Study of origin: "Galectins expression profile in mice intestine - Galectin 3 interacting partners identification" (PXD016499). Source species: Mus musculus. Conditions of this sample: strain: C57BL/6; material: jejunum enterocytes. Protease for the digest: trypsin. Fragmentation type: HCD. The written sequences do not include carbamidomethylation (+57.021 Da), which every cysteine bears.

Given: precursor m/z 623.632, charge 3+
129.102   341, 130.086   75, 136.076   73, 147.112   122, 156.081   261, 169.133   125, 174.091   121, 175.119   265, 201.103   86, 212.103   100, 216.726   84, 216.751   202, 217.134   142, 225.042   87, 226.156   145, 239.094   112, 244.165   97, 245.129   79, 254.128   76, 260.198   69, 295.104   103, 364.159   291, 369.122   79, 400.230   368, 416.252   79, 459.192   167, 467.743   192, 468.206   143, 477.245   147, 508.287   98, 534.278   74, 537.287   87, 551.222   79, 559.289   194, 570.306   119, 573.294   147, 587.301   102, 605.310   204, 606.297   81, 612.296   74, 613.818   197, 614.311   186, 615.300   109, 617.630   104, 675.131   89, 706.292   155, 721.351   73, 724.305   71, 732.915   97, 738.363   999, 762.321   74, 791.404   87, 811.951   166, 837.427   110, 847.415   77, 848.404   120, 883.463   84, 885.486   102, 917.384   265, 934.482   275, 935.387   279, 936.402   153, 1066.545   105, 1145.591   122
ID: [Acetyl]-WATHGEPNPVNSHPQR, 40%
Identified fragments: y6 = 738.36, y3 = 400.23, b8 = 935.39, y8 = 934.48, y1 = 175.12, b8-H2O = 917.38, y8++ = 467.74, b8-H2O++ = 459.19, b6-H2O = 706.29, y10++ = 573.29, b8++ = 468.21, y10 = 1145.59, y7 = 837.43, prec-H2O+++ = 617.63, int PN = 212.10, y4 = 537.29, a1 = 201.10, y6-NH3 = 721.35, b6 = 724.31